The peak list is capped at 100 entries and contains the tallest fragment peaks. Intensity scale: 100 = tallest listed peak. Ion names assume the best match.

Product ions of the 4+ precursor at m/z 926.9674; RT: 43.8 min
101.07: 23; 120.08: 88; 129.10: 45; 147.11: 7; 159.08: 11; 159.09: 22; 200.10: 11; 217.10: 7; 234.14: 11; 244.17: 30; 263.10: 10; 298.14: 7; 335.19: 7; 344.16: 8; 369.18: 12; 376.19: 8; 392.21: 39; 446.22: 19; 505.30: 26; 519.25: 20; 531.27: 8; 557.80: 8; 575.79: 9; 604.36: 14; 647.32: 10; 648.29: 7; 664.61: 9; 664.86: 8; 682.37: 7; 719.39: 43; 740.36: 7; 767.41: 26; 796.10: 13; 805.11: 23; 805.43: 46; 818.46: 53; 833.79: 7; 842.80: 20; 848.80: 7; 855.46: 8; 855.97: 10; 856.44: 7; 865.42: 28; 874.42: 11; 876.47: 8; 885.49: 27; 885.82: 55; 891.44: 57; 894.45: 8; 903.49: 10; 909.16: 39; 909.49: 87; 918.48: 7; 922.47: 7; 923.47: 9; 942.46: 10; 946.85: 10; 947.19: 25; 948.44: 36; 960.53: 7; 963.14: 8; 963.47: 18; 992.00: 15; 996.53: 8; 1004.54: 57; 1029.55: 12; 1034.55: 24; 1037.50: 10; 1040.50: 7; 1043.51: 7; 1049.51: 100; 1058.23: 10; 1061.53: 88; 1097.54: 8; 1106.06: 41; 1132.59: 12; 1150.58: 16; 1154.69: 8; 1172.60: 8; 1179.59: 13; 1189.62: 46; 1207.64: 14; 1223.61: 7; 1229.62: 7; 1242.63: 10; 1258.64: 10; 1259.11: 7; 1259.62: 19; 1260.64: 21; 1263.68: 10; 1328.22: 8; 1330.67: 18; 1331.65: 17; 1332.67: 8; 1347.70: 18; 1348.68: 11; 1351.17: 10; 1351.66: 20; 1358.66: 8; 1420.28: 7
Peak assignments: y1 at 147.11, y2 at 234.14, y3 at 335.19, y4 at 392.21, y5 at 505.30, y6 at 604.36, y7 at 719.39, y8 at 818.46, y9 at 1004.54, y10 at 1132.59, y11 at 1189.62, y13 at 1347.70, b8 at 948.44, b9 at 1061.53, b9^2 at 531.27, b11 at 1229.62, b12 at 1358.66, b16^2 at 865.42, b18^2 at 942.46, b19^2 at 992.00, b20^2 at 1049.51, b21^2 at 1106.06, b22^2 at 1179.59, b26^2 at 1351.17, b27^3 at 963.14, y1-H2O at 129.10, y3-H2O^2 at 159.09, y10-H2O^2 at 557.80, y11-NH3 at 1172.60, y13-NH3 at 1330.67, y20-NH3^2 at 1037.50, b9-H2O at 1043.51, b20-H2O^2 at 1040.50, b21-NH3^2 at 1097.54, prec-H2O^4 at 922.47, internal AS at 159.08, internal PAE at 298.14, internal SAGQ at 344.16, internal DPGV at 369.18, internal DLF at 376.19, immonium Q at 101.07, immonium F at 120.08, b27^3+i at 963.47, b26^2+i at 1351.66
Best hit: EFRVEASELPAEGAKDPGVDLFSAGQWVDVIGTSK
ID confidence: high
Mods: none; Mass error: +1.0 ppm; Share of listed intensity explained: 54%; Bond coverage: 21 of 34; From protein: Large ribosomal subunit protein uL3 (rplC, B2UMU0); Position in protein: 83-117; Organism: Akkermansia muciniphila; Stretches of unproven order: E1-E8, P10-A11, G13-D16, P17-G18, S23-A24

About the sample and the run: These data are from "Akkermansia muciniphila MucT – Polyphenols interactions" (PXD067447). The biological source of the sample is Akkermansia muciniphila ATCC BAA-835. The sample: strain: MucT (ATCC BAA-835); material: cells; medium: basal medium; treatment: vehicle control; time: 12 h. Protease used: trypsin. MS/MS on Orbitrap Exploris 480, fragmentation by HCD.